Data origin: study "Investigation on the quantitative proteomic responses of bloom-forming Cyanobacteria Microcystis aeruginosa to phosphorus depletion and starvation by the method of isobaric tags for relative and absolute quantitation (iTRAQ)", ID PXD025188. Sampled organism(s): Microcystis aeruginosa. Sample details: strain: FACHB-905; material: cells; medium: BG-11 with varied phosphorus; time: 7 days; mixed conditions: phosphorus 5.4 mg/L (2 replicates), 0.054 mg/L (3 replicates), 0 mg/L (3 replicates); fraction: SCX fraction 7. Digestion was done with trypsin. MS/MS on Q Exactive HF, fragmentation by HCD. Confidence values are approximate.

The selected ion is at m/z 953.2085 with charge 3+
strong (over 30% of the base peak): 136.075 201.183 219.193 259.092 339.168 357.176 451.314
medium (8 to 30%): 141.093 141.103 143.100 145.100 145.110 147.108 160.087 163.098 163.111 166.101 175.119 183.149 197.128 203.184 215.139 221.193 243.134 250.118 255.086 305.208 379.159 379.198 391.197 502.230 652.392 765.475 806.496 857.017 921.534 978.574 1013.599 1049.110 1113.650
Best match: ELNYLQAAIETPQRPLAAIIGGSK(itraq8)
Certainty: 0.90
Intensity explained: 38%
Backbone bonds with an ion: 10 of 23
Peak assignments:
* 339.168 = b3-H2O
* 357.176 = b3
* 136.075 = immonium Y
* 451.314 = y1
* 652.392 = y4
* 1049.110 = y18^2
* 215.139 = a2
* 921.534 = y15^2
* 502.230 = b4-H2O
* 857.017 = y14^2
* 765.475 = y5
* 1013.599 = y17^2
* 806.496 = y13^2
* 391.197 = int(LNY)
* 243.134 = b2